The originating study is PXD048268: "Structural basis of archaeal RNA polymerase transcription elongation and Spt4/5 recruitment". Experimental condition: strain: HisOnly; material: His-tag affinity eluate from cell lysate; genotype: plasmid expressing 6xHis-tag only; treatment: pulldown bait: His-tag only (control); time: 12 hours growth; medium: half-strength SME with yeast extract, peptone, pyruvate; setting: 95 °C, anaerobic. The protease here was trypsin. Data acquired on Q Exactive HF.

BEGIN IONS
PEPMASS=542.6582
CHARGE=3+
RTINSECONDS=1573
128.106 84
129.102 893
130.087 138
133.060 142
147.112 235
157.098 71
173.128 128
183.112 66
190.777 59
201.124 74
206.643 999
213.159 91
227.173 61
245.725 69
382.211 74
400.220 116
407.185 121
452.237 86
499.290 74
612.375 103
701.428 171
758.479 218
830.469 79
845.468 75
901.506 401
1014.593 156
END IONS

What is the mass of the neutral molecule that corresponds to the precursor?
Evaluating 3 × (m/z − 1.00728) gives 1624.953 Da.

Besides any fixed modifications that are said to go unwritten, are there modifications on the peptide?
No, none.

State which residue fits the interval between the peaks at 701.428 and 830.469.
Peak-to-peak difference 129.041; matches glutamate (E), residue mass 129.043.

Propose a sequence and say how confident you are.
  VGDKVLIAETRPLSK (secure, 99%)

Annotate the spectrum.
a2	129.102
y1-17	130.087
y1	147.112
b2	157.098
internal-LS-28	173.128
internal-LS-18	183.112
internal-LS	201.124
internal-VL	213.159
internal-LI	227.173
b4-18	382.211
b4	400.220
b5	499.290
b6	612.375
y6	701.428
y7	830.469
y8	901.506
y9	1014.593